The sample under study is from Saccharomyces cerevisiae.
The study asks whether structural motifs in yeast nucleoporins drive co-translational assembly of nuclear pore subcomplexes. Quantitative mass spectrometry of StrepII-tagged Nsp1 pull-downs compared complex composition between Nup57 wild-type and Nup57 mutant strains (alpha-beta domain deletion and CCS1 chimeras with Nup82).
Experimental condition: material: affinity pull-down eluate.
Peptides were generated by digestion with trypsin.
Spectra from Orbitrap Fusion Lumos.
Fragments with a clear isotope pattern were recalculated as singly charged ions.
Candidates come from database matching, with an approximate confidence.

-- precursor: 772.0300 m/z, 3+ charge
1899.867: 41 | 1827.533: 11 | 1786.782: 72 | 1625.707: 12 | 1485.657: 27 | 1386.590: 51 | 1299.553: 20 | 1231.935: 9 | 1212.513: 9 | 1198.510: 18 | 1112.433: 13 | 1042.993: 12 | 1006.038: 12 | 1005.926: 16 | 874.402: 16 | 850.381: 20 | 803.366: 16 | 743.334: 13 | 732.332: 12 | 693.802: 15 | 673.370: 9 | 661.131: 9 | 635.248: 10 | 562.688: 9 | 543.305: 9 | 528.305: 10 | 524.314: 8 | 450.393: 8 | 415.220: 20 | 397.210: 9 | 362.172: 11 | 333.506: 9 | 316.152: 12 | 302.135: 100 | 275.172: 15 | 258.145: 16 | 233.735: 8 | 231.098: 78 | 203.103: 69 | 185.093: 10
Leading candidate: none found